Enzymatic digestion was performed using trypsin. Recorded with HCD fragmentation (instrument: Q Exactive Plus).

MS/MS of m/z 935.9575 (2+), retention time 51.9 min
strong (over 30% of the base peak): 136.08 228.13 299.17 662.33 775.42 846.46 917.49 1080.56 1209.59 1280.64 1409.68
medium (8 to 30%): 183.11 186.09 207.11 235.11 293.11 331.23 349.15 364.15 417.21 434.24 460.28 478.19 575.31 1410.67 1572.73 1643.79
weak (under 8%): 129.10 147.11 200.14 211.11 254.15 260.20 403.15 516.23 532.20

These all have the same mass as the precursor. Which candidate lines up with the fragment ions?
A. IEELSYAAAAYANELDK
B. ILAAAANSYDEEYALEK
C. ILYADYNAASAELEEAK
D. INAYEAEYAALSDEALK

Which one? D, INAYEAEYAALSDEALK. How many b and y ions does each candidate match? 1 for A, 2 for B, 1 for C and 17 for D.

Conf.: 99%
Identified fragments: 228.13 -> b2, 299.17 -> b3, 917.49 -> y9, 1409.68 -> y13, 1080.56 -> y10, 1280.64 -> y12, 662.33 -> y6, 846.46 -> y8, 1209.59 -> b11, 136.08 -> imm Y, 775.42 -> y7, 364.15 -> internal-AYE, 207.11 -> internal-AY-28, 1572.73 -> y14, 478.19 -> internal-NAYE, 460.28 -> y4, 349.15 -> internal-NAY, 1643.79 -> y15, 293.11 -> internal-YE, 235.11 -> internal-AY, 575.31 -> y5, 186.09 -> internal-NA, 331.23 -> y3, 147.11 -> y1, 260.20 -> y2, 403.15 -> internal-SDEA, 211.11 -> b2-17, 200.14 -> a2, 129.10 -> y1-18